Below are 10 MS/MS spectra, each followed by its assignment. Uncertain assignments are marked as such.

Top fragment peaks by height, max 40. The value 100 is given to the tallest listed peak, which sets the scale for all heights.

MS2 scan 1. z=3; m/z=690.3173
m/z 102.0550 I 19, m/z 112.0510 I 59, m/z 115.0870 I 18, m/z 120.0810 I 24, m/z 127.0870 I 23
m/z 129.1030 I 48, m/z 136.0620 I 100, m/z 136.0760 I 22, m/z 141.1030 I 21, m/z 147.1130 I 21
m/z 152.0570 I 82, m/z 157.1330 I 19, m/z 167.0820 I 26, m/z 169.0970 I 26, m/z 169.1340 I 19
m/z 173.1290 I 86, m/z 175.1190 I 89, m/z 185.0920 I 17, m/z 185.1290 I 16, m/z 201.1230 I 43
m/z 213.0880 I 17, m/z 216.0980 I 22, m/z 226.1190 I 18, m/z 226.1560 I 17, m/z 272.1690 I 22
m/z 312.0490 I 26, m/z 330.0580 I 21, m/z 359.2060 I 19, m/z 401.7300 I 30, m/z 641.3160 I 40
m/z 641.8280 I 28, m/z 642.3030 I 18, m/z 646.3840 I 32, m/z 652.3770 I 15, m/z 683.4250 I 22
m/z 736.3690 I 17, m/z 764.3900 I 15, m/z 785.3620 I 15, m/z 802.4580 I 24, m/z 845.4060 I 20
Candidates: unknown

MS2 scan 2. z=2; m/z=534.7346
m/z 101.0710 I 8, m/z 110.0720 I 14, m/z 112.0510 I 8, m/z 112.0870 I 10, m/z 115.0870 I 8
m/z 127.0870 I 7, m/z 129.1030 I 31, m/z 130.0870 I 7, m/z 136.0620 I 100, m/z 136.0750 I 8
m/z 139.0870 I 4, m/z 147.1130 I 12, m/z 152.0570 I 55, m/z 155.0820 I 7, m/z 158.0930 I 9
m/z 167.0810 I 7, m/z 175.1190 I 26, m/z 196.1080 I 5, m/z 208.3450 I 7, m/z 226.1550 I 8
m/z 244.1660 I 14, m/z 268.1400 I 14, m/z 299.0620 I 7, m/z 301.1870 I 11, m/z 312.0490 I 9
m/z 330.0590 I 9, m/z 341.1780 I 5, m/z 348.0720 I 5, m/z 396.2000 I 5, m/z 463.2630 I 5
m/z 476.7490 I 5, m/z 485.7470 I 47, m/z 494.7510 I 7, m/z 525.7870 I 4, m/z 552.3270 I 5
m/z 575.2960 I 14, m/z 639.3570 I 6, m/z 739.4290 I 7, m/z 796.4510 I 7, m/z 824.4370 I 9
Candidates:
1. (-17.03)-QRQPSFS(+79.97)R: unlikely
2. (-17.03)-QRQPS(+79.97)FSR: unlikely
Localization is not certain.
Fragment assignments under the best match:
175.1190 → y1
268.1400 → b2
396.2000 → b3
158.0930 → y1-NH3
575.2960 → y5-H3PO4
485.7470 → precursor-H3PO4++
101.0710 → Q immonium
112.0870 → R-NH3 immonium

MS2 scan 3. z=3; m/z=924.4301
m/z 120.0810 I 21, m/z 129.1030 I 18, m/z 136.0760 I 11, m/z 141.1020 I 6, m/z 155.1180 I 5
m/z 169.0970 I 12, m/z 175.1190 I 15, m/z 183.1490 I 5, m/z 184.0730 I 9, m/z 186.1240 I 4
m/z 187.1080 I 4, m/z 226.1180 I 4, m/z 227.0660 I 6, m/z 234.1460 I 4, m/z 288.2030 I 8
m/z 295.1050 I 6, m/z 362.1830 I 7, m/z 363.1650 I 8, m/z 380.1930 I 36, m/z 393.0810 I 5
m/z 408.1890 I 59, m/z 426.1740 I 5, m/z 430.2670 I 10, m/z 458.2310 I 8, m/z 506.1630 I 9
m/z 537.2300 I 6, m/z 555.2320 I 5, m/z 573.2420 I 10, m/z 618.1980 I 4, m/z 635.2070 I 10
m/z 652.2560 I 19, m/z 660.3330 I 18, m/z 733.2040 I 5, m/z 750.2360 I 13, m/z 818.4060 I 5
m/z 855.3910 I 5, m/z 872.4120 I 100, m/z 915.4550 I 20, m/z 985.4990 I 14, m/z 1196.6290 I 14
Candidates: unknown

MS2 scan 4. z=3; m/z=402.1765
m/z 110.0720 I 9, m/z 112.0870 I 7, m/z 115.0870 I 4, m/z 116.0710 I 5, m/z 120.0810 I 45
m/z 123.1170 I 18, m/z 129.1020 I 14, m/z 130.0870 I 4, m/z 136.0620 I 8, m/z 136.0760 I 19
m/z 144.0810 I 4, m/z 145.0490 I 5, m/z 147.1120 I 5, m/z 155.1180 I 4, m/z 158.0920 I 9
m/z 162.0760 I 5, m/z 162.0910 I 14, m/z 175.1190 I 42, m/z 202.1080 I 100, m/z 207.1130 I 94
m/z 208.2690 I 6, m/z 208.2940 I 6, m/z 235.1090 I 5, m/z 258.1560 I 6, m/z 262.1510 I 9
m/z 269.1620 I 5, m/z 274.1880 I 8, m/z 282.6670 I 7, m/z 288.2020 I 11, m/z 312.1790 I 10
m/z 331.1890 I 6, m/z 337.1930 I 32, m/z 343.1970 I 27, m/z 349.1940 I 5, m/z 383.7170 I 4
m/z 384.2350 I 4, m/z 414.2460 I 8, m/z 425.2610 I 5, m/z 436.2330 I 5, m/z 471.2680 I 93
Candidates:
1. YTYHAS(+79.97)GGLR: unlikely
Fragment assignments:
175.1190 → y1
288.2020 → y2
158.0920 → y1-NH3
384.2350 → y4-H2O
471.2680 → y5-H3PO4
110.0720 → H immonium
112.0870 → R-NH3 immonium
136.0760 → Y immonium

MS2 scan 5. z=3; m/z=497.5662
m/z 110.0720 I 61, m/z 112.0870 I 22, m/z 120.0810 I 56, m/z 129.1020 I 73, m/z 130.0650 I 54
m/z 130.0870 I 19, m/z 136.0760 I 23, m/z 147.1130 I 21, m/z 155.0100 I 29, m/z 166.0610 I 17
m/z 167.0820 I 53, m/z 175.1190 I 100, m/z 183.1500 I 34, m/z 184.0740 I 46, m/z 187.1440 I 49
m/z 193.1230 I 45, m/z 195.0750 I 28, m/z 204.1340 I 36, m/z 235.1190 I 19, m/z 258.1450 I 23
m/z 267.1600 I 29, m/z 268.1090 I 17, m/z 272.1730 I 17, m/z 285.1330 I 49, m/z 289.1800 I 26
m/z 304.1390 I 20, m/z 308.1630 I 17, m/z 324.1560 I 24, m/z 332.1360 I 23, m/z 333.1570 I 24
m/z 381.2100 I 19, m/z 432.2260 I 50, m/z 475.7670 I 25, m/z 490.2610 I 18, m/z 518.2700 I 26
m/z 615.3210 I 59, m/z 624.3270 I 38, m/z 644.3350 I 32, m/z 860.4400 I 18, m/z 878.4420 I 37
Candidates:
1. RS(+79.97)SHGTGLPNASAR: likely
Fragment assignments:
175.1190 → y1
518.2700 → y5
615.3210 → y6
308.1630 → y6++
333.1570 → b7-H3PO4++
110.0720 → H immonium
112.0870 → R-NH3 immonium

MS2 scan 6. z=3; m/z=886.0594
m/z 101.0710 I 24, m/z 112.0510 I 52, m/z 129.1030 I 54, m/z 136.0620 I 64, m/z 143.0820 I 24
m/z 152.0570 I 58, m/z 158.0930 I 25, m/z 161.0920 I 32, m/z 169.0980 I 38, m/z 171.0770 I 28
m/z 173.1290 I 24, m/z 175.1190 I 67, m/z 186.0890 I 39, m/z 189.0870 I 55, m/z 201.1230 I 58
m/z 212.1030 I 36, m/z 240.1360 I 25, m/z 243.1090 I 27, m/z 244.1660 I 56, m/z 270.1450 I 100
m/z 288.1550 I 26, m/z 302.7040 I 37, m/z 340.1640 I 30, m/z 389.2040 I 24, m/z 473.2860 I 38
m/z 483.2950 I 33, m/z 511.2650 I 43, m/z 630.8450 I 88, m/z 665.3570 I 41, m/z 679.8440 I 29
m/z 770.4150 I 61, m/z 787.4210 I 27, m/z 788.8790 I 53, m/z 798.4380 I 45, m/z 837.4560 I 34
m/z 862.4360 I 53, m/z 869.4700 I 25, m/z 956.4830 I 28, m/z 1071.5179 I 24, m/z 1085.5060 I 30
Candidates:
1. TSVTPNQSQSVDDKDADLS(+79.97)DNLAR: probable
Elemental formula: C103H171N32O48P; Theoretical neutral mass: 2655.1661 Da; Error: -3.7 ppm; Matched intensity: 36%; Backbone bonds with an ion: 5 of 23; From protein: Telomeric single stranded DNA binding POT1/Cdc13 domain-containing protein (NCU03754, Q1K7C0)
Fragment assignments:
175.1190 → y1
473.2860 → y4
189.0870 → b2
288.1550 → b3
389.2040 → b4
158.0930 → y1-NH3
770.4150 → y7-H3PO4
956.4830 → y9-H3PO4
1071.5179 → y10-H3PO4
1085.5060 → y20-H3PO4++
171.0770 → b2-H2O
270.1450 → b3-H2O
161.0920 → a2
340.1640 → int(PNQ)
101.0710 → Q immonium

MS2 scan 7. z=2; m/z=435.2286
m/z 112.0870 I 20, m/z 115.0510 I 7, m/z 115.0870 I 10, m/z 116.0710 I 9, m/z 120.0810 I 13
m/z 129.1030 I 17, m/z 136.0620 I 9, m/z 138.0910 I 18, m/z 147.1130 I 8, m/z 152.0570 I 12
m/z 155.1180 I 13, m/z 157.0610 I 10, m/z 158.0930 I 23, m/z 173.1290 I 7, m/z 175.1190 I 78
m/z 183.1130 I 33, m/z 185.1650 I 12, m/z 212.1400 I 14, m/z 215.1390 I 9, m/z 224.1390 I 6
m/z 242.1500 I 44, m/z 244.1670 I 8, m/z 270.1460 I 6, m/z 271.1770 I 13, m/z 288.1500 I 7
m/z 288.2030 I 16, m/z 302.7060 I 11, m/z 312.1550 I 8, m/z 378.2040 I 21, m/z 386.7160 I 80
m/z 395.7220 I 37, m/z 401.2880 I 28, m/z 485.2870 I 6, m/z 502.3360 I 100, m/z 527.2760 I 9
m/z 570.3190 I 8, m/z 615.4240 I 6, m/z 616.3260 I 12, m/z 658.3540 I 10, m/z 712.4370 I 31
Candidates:
1. SS(+79.97)ITLIR: possible
2. S(+79.97)SITLIR: unlikely
3. S(+79.97)SITILR: unlikely
Fragment assignments under the best match:
175.1190 → y1
288.2030 → y2
401.2880 → y3
502.3360 → y4
615.4240 → y5
158.0930 → y1-NH3
271.1770 → y2-NH3
157.0610 → b2-H3PO4
270.1460 → b3-H3PO4
112.0870 → R-NH3 immonium

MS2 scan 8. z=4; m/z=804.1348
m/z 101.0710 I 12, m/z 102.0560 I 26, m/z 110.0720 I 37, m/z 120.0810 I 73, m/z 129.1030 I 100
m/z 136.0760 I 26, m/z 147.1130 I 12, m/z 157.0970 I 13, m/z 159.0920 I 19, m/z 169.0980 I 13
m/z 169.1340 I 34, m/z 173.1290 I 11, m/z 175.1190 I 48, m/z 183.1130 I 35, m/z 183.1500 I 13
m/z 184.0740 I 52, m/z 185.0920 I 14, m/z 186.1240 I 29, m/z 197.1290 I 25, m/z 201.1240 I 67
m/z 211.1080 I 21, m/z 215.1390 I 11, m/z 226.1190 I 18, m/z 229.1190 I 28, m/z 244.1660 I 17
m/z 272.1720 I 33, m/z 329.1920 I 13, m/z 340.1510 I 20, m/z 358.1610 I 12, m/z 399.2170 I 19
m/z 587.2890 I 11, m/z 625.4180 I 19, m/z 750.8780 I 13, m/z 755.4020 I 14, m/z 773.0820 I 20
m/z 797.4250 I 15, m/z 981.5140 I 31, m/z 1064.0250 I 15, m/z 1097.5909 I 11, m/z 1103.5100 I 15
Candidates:
1. EVELDAFGKPVVSDEPATKS(+79.97)EQMDEVKR: possible
2. EVELDAFGKPVVSDEPAT(+79.97)KSEQMDEVKR: unlikely
Localization is not certain.
Fragment assignments under the best match:
175.1190 → y1
229.1190 → b2
358.1610 → b3
1103.5100 → y9-H3PO4
750.8780 → y13-H3PO4++
1064.0250 → y19-H3PO4++
211.1080 → b2-H2O
340.1510 → b3-H2O
102.0560 → a1
201.1240 → a2
101.0710 → Q immonium
120.0810 → F immonium

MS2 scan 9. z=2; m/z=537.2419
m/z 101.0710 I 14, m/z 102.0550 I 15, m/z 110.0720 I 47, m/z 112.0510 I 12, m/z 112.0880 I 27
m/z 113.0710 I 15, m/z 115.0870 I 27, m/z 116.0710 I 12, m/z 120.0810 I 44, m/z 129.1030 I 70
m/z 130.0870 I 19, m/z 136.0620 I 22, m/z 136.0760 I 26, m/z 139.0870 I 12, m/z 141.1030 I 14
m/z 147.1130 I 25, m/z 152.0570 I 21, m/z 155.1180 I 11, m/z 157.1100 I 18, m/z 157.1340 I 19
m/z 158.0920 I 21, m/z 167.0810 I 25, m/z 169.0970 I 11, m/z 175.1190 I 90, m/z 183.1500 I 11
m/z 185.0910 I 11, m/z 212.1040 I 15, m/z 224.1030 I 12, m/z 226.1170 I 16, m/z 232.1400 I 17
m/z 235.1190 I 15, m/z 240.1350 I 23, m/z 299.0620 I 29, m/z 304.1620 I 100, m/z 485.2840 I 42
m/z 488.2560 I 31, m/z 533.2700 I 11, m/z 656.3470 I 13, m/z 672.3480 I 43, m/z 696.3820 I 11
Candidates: unidentified

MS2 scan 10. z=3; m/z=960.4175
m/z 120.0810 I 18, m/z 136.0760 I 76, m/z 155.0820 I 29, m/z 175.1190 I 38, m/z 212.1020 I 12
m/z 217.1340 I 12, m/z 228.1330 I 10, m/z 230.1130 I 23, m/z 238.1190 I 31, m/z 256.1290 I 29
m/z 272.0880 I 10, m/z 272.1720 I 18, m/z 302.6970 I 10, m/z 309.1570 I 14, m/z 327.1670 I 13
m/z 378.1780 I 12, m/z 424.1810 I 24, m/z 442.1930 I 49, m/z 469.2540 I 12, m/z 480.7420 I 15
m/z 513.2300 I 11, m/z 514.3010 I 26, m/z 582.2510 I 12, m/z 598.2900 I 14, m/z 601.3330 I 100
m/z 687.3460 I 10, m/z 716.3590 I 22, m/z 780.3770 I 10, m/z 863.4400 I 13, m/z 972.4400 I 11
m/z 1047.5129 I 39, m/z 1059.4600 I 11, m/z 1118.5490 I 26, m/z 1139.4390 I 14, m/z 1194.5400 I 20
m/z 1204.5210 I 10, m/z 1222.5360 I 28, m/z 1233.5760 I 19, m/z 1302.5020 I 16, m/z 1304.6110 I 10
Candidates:
1. RTQTEATS(+79.97)DSYPGTADASPFDSPLER: possible
2. RTQTEAT(+79.97)SDSYPGTADASPFDSPLER: unlikely
3. RT(+79.97)QTEATSDSYPGTADASPFDSPLER: unlikely
4. RTQT(+79.97)EATSDSYPGTADASPFDSPLER: unlikely
Localization is not certain.
From protein: Delta-12 fatty acid desaturase (ods, Q7S463)
Fragment assignments under the best match:
175.1190 → y1
514.3010 → y4
601.3330 → y5
716.3590 → y6
863.4400 → y7
480.7420 → y8++
1047.5129 → y9
1118.5490 → y10
1233.5760 → y11
1304.6110 → y12
780.3770 → y15++
687.3460 → b6
469.2540 → b4-H2O
598.2900 → b5-H2O
972.4400 → b9-H3PO4
1059.4600 → b10-H3PO4
1139.4390 → b10-H2O
1222.5360 → b11-H3PO4
1302.5020 → b11-H2O
155.0820 → int(PG)
212.1020 → int(TQ-H2O)
230.1130 → int(TQ)
238.1190 → int(PGT-H2O)
256.1290 → int(PGT)
327.1670 → int(PGTA)
442.1930 → int(PGTAD)
513.2300 → int(PGTADA)
120.0810 → F immonium
136.0760 → Y immonium

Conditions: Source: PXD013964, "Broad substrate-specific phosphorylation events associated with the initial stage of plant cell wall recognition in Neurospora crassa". The origin of the sample is Neurospora crassa. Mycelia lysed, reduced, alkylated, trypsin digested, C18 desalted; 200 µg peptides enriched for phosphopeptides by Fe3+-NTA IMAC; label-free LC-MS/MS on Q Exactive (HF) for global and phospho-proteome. Peptides were generated by digestion with trypsin.